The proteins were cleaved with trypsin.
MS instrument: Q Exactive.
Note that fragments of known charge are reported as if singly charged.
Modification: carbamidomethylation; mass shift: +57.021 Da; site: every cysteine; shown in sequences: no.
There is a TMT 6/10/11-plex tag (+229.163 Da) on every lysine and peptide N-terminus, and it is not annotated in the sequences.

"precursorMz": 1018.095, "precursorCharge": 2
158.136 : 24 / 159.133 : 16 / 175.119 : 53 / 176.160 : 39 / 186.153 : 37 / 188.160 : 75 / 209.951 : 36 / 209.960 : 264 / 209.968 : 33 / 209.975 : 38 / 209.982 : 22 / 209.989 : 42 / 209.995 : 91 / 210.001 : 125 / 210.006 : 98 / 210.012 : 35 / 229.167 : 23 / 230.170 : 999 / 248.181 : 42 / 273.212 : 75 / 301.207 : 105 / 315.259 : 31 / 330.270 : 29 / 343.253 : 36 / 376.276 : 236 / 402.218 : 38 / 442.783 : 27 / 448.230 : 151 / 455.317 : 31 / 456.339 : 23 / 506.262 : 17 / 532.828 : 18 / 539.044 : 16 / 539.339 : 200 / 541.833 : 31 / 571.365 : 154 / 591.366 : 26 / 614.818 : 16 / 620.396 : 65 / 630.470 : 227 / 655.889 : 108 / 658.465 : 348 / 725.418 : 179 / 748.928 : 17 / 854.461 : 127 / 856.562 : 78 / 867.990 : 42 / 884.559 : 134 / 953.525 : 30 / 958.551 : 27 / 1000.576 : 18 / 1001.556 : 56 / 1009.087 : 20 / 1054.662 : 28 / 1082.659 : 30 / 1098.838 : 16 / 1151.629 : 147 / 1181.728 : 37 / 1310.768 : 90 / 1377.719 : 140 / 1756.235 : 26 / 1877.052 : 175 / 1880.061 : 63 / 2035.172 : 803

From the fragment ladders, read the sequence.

The precursor is at m/z 1018.095, its charge is 2+, and its neutral mass is 2034.175 Da.

Starting from water plus a proton (19.018), the y series reads from the C-terminus:
y1 376.276: +357.258 = K(+229.16)
y2 539.339: +163.063 = Y
y3 725.418: +186.079 = W
y4 854.461: +129.043 = E
y5 953.525: +99.064 = V
y7 1151.629: +198.104 = maybe P + T; order not shown
y9 1377.719: +226.090 = maybe E + P; order not shown
Difference between MH+ and the last y ion: 657.46 = maybe A + K(+229.16), after taking off the terminal +229.16; order not shown

b-ion series, N-terminus onward, starting at 1.007 (a proton):
b1 301.207: +300.200 = A with the terminal +229.16
b2 658.465: +357.258 = K(+229.16)
b4 884.559: +226.094 = maybe E + P; order not shown
b6 1082.659: +198.100 = maybe P + T; order not shown
b7 1181.728: +99.069 = V
b8 1310.768: +129.040 = E
MH+ less water exceeds the last b ion by 706.40, corresponding to an unread stretch

Putting the steps together: AK<226.094><198.100>VEWYK. This is not a full sequence.

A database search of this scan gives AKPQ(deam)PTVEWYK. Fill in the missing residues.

PQ(deam) accounts for the 226.094 gap (calc. 226.095).
PT accounts for the 198.100 gap (calc. 198.100).
Calculated mass 2034.176 Da; observed 2034.175 Da.

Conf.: 98%
Assignments:
  230.170 whole tag
  273.212 a1+
  301.207 b1+
  376.276 y1+
  532.828 b6-H2O++
  539.339 y2+
  541.833 b6++
  591.366 b7++
  630.470 a2+
  655.889 b8++
  658.465 b2+
  725.418 y3+
  748.928 b9++
  854.461 y4+
  856.562 a4+
  867.990 y10++
  884.559 b4+
  953.525 y5+
  1009.087 parent-H2O++
  1054.662 a6+
  1082.659 b6+
  1151.629 y7+
  1181.728 b7+
  1310.768 b8+
  1377.719 y9+
  2035.172 parent+